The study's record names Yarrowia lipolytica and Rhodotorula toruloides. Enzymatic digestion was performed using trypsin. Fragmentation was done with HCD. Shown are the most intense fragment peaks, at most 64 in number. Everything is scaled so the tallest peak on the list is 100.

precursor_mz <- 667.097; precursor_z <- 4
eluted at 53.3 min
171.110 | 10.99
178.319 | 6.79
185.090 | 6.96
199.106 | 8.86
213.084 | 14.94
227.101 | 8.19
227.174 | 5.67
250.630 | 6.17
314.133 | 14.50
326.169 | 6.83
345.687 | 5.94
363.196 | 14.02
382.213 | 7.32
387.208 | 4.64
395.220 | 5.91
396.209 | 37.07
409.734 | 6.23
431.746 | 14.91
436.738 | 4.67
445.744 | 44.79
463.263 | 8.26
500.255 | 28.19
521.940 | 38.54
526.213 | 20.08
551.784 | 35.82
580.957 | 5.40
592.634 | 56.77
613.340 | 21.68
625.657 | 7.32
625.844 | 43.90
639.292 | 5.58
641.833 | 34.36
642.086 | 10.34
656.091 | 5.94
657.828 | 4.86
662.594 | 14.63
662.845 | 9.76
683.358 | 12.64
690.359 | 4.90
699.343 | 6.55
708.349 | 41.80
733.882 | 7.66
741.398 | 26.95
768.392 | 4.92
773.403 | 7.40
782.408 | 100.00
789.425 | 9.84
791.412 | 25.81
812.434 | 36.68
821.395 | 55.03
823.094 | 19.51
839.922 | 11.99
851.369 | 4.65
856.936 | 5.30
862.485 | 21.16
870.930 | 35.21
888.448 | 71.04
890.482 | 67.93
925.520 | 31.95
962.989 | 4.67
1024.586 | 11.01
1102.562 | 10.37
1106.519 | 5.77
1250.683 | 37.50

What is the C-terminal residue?
R, arginine.

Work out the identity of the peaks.
171.110: a2, 185.090: int. PD-CO, 199.106: b2, 213.084: int. PD, 227.101: int. PE, 250.630: y4++, 314.133: int. DPT, 326.169: int. PEV, 363.196: y3, 387.208: b7-H2O++, 396.209: b7++, 436.738: b8-H2O++, 445.744: b8++, 463.263: y8++, 500.255: y4, 521.940: y14+++, 526.213: int. PDPTD, 551.784: b10++, 580.957: b16+++, 592.634: y16+++, 613.340: y5, 625.657: y17+++, 625.844: y11++, 639.292: int. PTDPEV, 641.833: b12-H2O++, 662.594: precursor-H2O++++, 662.845: precursor-NH3++++, 683.358: y12++, 699.343: b13-H2O++, 708.349: b13++, 733.882: y13++, 741.398: y6, 768.392: b21+++, 773.403: b7-H2O, 782.408: y14++, 791.412: b7, 812.434: y7, 821.395: b15++, 823.094: y22+++, 839.922: y15++, 862.485: a8, 870.930: b16++, 888.448: y16++, 890.482: b8, 925.520: y8, 962.989: b18++, 1024.586: y9, 1102.562: b10, 1250.683: y11

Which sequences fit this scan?
* TPTTRPHVPDPTDPEVLAQLHSTR	99%

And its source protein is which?
Egghead protein (Zeste-white 4 protein), glycosyltransferase family 2 protein (Rt10032_c01g0358, A0A511K7L8, Rhodotorula toruloides), residues 762 to 785 (other genes whose proteins hold it: 3).

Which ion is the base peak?
At m/z 782.408: y14++, corresponding to the last 14 residues (PTDPEVLAQLHSTR), charge 2+.

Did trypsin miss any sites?
No missed sites.